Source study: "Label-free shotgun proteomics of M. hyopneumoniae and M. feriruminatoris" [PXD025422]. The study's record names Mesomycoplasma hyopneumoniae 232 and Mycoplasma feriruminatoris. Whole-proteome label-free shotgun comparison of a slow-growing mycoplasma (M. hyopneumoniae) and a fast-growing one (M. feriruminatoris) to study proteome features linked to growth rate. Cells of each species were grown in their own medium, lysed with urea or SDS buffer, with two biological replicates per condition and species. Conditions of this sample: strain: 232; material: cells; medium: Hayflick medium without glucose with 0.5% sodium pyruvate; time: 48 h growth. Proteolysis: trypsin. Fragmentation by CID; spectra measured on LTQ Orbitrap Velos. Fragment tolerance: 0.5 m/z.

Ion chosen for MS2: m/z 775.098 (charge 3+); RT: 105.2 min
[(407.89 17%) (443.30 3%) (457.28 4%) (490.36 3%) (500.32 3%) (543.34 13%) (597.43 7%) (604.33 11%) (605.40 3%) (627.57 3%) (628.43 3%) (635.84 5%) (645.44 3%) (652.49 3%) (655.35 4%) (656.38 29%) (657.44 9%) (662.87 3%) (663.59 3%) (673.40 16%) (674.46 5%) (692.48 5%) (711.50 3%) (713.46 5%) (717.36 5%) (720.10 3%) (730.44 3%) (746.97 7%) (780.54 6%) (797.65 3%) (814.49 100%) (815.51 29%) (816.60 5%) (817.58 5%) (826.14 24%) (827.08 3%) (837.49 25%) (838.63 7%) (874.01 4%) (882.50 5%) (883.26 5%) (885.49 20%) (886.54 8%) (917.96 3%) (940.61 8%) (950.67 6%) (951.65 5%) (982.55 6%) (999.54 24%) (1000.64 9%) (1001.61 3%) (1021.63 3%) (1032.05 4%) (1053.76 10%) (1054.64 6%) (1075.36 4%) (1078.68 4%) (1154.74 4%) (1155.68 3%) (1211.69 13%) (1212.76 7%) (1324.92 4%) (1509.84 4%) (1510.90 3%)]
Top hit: LGNFGAIGPIITGINAPINDLSR
Confidence: 0.99
Competing matches: none found
Molecular formula: C104H171N29O31; Intensity explained: 78%; Measured neutral mass: 2322.272 Da; Order not shown by the fragments: L1-A6, P9-I10, D20-R23
Ions assigned: y7^2 (407.89) | y8^2 (443.30) | y4 (490.36) | y9^2 (500.32) | b6-NH3 (543.34) | y5 (604.33) | y5 M+1 (605.40) | y12^2 (635.84) | a7 (645.44) | b7-H2O (655.35) | b7-NH3 (656.38) | b7-NH3 M+1 (657.44) | b14^2 (662.87) | b7 (673.40) | b7 M+1 (674.46) | y13^2 (692.48) | b8-NH3 (713.46) | y6 (717.36) | b15^2 (720.10) | b8 (730.44) | y15^2 (797.65) | y7 (814.49) | y7 M+1 (815.51) | y16^2 (826.14) | y17^2 (882.50) | y8 (885.49) | y8 M+1 (886.54) | b10 (940.61) | y9-NH3 (982.55) | y9 (999.54) | y9 M+1 (1000.64) | b11 (1053.76) | b11 M+1 (1054.64) | b12 (1154.74) | b12 M+1 (1155.68) | b13 (1211.69) | b13 M+1 (1212.76) | b14 (1324.92) | b16 (1509.84) | b16 M+1 (1510.90)